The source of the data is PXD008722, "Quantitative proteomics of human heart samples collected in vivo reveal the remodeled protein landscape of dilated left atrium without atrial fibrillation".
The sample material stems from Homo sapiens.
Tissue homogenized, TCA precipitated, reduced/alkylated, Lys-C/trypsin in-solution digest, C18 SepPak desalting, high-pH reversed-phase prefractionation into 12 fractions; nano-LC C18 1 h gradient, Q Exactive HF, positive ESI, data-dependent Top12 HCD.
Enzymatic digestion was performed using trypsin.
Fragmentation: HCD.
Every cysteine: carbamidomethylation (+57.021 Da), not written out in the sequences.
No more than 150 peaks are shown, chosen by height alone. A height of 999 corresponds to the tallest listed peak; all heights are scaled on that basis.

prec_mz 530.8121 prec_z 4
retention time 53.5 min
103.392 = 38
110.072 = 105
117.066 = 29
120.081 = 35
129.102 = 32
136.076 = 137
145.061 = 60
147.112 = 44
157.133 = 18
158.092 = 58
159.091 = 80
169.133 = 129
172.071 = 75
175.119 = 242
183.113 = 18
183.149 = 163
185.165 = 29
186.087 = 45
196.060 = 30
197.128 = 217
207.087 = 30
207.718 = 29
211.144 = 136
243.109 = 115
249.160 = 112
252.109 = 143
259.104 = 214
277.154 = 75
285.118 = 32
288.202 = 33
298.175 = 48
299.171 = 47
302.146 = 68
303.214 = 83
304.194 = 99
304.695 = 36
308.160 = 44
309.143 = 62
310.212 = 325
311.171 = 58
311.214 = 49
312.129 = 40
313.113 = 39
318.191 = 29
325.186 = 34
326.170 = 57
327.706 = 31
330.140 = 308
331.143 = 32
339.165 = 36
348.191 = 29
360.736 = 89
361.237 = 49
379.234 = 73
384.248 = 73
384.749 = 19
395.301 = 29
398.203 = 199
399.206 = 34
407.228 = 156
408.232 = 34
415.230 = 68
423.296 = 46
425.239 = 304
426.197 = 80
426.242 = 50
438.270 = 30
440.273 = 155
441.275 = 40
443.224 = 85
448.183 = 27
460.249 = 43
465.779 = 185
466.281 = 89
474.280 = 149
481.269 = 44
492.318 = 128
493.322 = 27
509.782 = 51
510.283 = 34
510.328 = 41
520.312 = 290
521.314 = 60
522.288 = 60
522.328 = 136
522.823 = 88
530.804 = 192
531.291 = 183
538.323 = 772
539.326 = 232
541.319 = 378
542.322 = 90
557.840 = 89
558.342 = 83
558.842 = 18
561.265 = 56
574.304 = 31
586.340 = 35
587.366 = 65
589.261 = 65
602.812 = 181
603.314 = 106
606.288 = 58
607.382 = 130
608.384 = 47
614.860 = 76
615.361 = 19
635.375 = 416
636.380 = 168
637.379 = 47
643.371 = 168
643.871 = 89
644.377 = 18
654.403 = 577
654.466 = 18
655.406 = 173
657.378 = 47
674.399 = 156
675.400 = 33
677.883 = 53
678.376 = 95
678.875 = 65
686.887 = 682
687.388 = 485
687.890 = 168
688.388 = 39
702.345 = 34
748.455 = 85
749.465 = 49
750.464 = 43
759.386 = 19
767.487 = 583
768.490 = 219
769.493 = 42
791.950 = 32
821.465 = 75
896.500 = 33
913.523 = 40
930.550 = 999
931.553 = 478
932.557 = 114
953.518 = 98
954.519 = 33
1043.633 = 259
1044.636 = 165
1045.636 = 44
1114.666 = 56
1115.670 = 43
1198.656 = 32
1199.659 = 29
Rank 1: LPVIDPISGNALYILTHKR
Match confidence: 0.99
Modified residues: none; Molecular formula: C98H162N26O26; Calculated mass: 2119.2154 Da; Precursor mass error: +1.9 ppm; Intensity explained: 75%; Cleavages seen: 17 of 18; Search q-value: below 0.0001; Species: Homo sapiens; Measured neutral mass: 2119.219 Da; Order taken from the database: L1-P2
Fragment assignments: 110.07 -> imm. H, 117.07 -> int. SG-CO, 136.08 -> imm. Y, 145.06 -> int. SG, 158.09 -> y1-NH3, 169.13 -> int. PV-CO, 172.07 -> int. GN, 175.12 -> y1, 183.15 -> a2, 186.09 -> int. NA, 197.13 -> int. PV, 211.14 -> b2, 243.11 -> int. GNA, 249.16 -> int. LY-CO, 259.10 -> int. SGN, 277.15 -> int. LY, 298.18 -> int. PIS, 299.17 -> int. NAL, 303.21 -> y2, 310.21 -> b3, 311.21 -> b3+i, 326.17 -> int. IDP, 327.71 -> y5(2+), 330.14 -> int. SGNA, 331.14 -> int. SGNA+i, 348.19 -> int. ALY, 384.25 -> y6(2+), 384.75 -> y6(2+)+i, 395.30 -> a4, 423.30 -> b4, 425.24 -> int. PVID, 426.24 -> int. PVID+i, 440.27 -> y3, 441.28 -> y3+i, 465.78 -> y7(2+), 466.28 -> y7(2+)+i, 510.33 -> a5, 520.31 -> b5-H2O, 521.31 -> b5-H2O+i, 522.29 -> int. PVIDP, 538.32 -> b5, 539.33 -> b5+i, 541.32 -> y4, 542.32 -> y4+i, 557.84 -> y9(2+), 558.34 -> y9(2+)+i, 558.84 -> y9(2+)+2i, 607.38 -> a6, 608.38 -> a6+i, 614.86 -> y10(2+), 615.36 -> y10(2+)+i, 635.38 -> b6, 636.38 -> b6+i, 637.38 -> b6+2i, 643.37 -> y11(2+), 643.87 -> y11(2+)+i, 644.38 -> y11(2+)+2i, 654.40 -> y5, 655.41 -> y5+i, 677.88 -> y12-H2O(2+), 678.38 -> y12-NH3(2+), 678.88 -> y12-NH3(2+)+i, 686.89 -> y12(2+), 687.39 -> y12(2+)+i, 687.89 -> y12(2+)+2i, 688.39 -> y12(2+)+3i, 748.46 -> b7, 749.47 -> b7+i, 750.46 -> b7+2i, 767.49 -> y6, 768.49 -> y6+i, 769.49 -> y6+2i, 791.95 -> y14(2+), 913.52 -> y7-NH3, 930.55 -> y7, 931.55 -> y7+i, 932.56 -> y7+2i, 1043.63 -> y8, 1044.64 -> y8+i, 1045.64 -> y8+2i, 1114.67 -> y9, 1115.67 -> y9+i